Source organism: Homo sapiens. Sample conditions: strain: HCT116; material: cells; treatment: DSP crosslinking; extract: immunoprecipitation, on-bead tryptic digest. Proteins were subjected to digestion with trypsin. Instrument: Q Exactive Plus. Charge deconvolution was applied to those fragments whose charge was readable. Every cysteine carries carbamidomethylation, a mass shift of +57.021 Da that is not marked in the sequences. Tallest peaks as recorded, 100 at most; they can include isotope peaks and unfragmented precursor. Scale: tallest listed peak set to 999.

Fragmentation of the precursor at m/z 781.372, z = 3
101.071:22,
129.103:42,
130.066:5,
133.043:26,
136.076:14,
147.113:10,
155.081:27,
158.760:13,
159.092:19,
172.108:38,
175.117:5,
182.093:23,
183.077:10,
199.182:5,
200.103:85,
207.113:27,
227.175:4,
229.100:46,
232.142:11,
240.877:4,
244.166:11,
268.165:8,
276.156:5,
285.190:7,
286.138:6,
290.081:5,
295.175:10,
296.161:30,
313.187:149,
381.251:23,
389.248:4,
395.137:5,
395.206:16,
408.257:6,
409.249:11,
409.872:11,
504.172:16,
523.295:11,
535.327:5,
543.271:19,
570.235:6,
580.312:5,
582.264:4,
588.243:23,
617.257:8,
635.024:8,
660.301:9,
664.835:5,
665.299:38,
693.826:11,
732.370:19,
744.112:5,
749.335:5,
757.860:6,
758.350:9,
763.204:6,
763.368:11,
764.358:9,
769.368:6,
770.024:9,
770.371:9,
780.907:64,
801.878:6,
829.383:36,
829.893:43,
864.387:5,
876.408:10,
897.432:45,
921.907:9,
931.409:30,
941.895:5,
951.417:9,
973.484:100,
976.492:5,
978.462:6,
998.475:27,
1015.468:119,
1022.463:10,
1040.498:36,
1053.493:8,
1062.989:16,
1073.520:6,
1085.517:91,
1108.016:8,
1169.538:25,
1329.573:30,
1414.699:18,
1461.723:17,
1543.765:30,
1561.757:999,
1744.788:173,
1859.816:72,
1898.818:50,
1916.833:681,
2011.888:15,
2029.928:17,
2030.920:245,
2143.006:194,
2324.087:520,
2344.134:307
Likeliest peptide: QALLGDSGSQNWSTGTTDKYGR, 0.99
Modifications: none | Molecular formula: C98H152N30O37 | Calculated mass: 2341.0935 Da | Bonds covered: 13 of 21 | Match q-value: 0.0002 | Order not shown by the fragments: Q1-A2, G8-W12, G15-D18
Matched peaks:
101.071	a1
136.076	imm(Y)
159.092	imm(W)
172.108	a2
175.117	y1
182.093	b2-H2O
183.077	b2-NH3
199.182	int LL-CO
200.103	b2
227.175	int LL
232.142	y2
285.190	a3
286.138	int LGD
295.175	b3-H2O
296.161	b3-NH3
313.187	b3
395.206	y3
408.257	b4-H2O
409.249	b4-NH3
523.295	y4
543.271	y10++
580.312	b6-H2O
829.383	y15++
864.387	y16-NH3++
897.432	y8
921.907	y17-NH3++
998.475	y9
1015.468	y19++
1053.493	b11-H2O
1062.989	y20-H2O++
1085.517	y10
1744.788	y16
1859.816	y17
1898.818	y18-H2O
1916.833	y18
2011.888	y19-H2O
2029.928	y19
2143.006	y20